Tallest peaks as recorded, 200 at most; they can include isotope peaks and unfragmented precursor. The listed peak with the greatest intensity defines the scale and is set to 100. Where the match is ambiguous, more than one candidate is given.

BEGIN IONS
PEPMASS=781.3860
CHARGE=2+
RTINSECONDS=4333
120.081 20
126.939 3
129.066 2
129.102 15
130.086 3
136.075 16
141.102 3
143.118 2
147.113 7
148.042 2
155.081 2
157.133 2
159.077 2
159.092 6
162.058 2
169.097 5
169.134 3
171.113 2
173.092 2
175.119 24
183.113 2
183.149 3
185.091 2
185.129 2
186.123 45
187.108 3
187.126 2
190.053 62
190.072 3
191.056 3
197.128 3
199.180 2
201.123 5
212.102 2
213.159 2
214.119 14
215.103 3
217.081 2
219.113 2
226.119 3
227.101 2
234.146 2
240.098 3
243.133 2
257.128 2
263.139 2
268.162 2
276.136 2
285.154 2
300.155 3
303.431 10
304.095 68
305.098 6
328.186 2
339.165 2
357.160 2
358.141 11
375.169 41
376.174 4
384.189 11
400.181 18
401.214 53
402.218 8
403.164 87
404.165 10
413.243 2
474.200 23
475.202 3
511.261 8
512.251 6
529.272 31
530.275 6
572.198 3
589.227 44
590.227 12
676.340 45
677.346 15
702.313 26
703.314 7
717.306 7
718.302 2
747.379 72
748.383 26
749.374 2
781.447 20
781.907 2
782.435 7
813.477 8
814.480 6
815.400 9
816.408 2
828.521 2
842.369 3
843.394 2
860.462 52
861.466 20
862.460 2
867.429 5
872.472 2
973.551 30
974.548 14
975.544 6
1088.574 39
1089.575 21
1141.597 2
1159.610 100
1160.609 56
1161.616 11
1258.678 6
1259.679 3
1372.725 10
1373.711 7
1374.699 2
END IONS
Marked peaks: imm F at 120.081; int(VA-CO) at 143.118; int(LA-CO) at 157.133; a(1) at 162.058; int(VA) at 171.113; y(1) at 175.119; int(LA) at 185.129; int(NV-CO) at 186.123; int(NV-CO) 13C at 187.126; b(1) at 190.053; b(1) 13C at 191.056; int(NV) at 214.119; int(AF) at 219.113; int(QP) at 226.119; int(PE) at 227.101; b(2)-CH4SO at 240.098; int(FQ) at 276.136; int(NVA) at 285.154; int(ADL) at 300.155; b(2) at 304.095; b(2) 13C at 305.098; b(3)-CH4SO at 339.165; a(3) at 375.169; a(3) 13C at 376.174; y(3)-NH3 at 384.189; int(NVAD) at 400.181; y(3) at 401.214; y(3) 13C at 402.218; b(3) at 403.164; b(3) 13C at 404.165; b(4) at 474.200; b(4) 13C at 475.202; y(4)-H2O at 511.261; y(4)-NH3 at 512.251; y(4) at 529.272; y(4) 13C at 530.275; b(5)-NH3 at 572.198; b(5) at 589.227; b(5) 13C at 590.227; y(5) at 676.340; y(5) 13C at 677.346; b(6) at 702.313; b(6) 13C at 703.314; y(6) at 747.379; y(6) 13C at 748.383; b(7) at 815.400; b(7) 13C at 816.408; y(7) at 860.462; y(7) 13C at 861.466; y(8) at 973.551; y(8) 13C at 974.548; y(8) 13C2 at 975.544; y(9) at 1088.574; y(9) 13C at 1089.575; y(10)-H2O at 1141.597; y(10) at 1159.610; y(10) 13C at 1160.609; y(10) 13C2 at 1161.616; y(11) at 1258.678; y(11) 13C at 1259.679; y(12) at 1372.725
Match: (+42.01)-M(+15.99)NVADLLAFQPER (0.99)
Modified residues: acetylation on the N-terminus and oxidation on M1; Matched intensity: 85%; Precursor neutral mass: 1560.757 Da

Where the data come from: Proteins were proteolysed with trypsin. For these spectra the fragmentation method was HCD.